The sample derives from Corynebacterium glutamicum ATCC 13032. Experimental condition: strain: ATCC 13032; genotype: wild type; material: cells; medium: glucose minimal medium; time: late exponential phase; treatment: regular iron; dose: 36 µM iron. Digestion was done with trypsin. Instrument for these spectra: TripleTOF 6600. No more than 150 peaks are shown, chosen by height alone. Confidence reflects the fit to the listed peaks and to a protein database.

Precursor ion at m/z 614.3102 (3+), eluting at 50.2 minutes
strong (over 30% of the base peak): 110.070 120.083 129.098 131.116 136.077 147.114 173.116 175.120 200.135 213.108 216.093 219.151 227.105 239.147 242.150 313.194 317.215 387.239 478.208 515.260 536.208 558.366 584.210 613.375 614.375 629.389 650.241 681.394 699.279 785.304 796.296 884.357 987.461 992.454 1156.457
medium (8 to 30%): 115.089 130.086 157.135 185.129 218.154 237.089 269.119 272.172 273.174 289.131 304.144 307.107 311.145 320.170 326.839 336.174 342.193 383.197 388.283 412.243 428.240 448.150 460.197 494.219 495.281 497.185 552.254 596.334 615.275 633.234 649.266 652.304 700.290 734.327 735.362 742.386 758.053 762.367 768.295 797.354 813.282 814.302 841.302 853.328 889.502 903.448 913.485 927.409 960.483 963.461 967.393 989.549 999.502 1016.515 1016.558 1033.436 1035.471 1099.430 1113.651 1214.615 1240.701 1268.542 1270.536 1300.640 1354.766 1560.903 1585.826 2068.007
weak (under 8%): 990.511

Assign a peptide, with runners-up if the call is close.
NPEHGDYATNIALQVAK
Chance of being right: 0.99

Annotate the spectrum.
imm. H (110.07); y1-NH3 (130.09); imm. Y (136.08); y1 (147.11); y2 (218.15); y3 (317.22); b4-H2O (460.20); b4 (478.21); int PEHGD (536.21); y5 (558.37); y11++ (596.33); y6 (629.39); b6-NH3 (633.23); b6 (650.24); y14-NH3++ (742.39); b7-NH3 (796.30); b8 (884.36); b9-H2O (967.39); b10 (1099.43)

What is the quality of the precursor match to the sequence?
Error -1.5 ppm vs. calculated m/z 614.3111.

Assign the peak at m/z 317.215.
You are looking at y3 at m/z 317.215, which corresponds to the last 3 residues (VAK), charge 1+.

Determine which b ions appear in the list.
b4, b6, b8 and b10.